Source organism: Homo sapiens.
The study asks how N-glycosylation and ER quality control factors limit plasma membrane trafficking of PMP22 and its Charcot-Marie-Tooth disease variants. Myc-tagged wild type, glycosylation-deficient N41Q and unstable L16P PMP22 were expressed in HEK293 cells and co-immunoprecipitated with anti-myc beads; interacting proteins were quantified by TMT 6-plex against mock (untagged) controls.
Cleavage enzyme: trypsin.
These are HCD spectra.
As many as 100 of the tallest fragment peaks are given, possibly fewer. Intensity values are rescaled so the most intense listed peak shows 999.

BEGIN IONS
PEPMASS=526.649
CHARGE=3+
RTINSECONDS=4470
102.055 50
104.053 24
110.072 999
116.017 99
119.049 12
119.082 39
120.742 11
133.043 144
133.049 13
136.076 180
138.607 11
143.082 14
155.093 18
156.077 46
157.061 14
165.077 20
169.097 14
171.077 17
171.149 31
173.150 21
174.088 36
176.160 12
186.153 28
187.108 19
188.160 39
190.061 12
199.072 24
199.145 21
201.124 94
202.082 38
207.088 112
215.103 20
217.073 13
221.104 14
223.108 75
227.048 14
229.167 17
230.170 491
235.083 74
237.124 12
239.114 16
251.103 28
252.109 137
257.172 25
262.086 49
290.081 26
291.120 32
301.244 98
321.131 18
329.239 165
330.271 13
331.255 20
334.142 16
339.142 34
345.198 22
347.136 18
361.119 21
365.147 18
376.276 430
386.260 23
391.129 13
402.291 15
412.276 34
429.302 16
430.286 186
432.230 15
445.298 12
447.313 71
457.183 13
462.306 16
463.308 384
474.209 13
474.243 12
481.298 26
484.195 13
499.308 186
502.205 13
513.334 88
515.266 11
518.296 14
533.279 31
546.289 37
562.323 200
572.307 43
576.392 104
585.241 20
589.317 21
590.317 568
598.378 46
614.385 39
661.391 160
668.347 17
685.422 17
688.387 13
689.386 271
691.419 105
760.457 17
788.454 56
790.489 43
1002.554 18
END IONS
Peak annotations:
376.276 y(1)
463.308 y(2)
576.392 y(3)
691.419 y(4)
790.489 y(5)
329.239 b(1)
430.286 b(2)
590.317 b(3)
689.386 b(4)
788.454 b(5)
1002.554 b(7)
445.298 y(2)-H2O
412.276 b(2)-H2O
572.307 b(3)-H2O
301.244 a(1)
402.291 a(2)
562.323 a(3)
661.391 a(4)
760.457 a(5)
133.043 imm C(cam)
230.170 intact tag
Sequence: (tmt)-VTC(cam)VVVDISK(tmt) [99%]
Theoretical neutral mass: 1576.9264 Da; Explained intensity: 50%; Bonds covered: 9 of 9; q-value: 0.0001; Order not fixed by the main ion series: none